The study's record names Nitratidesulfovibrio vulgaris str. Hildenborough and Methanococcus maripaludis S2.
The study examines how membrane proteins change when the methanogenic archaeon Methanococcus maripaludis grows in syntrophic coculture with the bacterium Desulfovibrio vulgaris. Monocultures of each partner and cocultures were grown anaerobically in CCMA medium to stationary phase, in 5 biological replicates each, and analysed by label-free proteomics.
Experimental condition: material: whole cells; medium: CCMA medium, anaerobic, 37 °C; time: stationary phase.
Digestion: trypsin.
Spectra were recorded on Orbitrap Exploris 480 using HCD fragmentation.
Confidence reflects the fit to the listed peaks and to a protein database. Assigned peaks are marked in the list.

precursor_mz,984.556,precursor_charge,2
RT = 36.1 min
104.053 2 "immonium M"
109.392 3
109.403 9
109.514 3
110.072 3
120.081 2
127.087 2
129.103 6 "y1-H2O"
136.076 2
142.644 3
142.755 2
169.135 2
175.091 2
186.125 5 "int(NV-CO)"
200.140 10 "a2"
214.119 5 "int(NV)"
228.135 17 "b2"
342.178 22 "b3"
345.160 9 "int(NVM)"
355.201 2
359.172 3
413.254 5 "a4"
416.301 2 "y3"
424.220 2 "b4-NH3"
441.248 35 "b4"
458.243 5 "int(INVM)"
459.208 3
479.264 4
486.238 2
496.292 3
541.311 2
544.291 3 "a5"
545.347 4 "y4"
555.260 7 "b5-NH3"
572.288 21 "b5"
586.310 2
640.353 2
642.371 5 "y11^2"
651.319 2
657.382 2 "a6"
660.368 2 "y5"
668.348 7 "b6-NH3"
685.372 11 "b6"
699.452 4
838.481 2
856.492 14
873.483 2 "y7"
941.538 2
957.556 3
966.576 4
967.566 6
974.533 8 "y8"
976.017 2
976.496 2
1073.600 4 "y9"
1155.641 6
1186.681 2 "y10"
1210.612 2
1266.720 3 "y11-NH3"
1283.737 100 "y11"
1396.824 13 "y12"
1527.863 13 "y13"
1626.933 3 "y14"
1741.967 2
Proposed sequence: NINVMIPLVTNVDEIRK (99%)
Formula: C86H150N24O26S; Theoretical neutral mass: 1967.0874 Da; Explained intensity: 76%; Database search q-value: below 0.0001; From protein: Phosphoenolpyruvate synthase (ppsA, Q6LY97); Protein's organism: Methanococcus maripaludis; Observed mass: 1967.097 Da